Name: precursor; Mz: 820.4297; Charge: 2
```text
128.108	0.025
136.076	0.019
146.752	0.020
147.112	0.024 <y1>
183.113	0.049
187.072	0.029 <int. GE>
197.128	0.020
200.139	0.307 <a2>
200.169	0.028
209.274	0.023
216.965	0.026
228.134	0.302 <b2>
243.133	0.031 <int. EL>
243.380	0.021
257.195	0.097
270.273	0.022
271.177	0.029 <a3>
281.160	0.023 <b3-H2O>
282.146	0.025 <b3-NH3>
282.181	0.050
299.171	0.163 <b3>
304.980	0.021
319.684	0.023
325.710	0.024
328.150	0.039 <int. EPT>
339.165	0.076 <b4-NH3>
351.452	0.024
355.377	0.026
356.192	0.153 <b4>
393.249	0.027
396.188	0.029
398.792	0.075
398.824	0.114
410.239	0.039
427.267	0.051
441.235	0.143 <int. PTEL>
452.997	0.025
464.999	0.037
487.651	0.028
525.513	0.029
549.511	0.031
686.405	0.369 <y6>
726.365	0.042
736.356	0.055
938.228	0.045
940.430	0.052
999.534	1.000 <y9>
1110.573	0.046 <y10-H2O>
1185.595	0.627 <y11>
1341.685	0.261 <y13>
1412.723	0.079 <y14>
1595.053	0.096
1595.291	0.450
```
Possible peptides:
* NLAGVGEPSEPTELVK (0.90)
Molecular formula: C71H118N18O26
Backbone bonds with an ion: 7 of 15
Cleavage: one end was not made by the enzyme
Order taken from the database: N1-L2, G6-E7, P8-E10, P11-V15

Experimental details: Sample: Schistosoma mansoni. Sample details: material: esophageal fragment of adult worm; time: adult, 45 days after mouse infection. Proteins were proteolysed with trypsin. These spectra were measured on Q Exactive HF.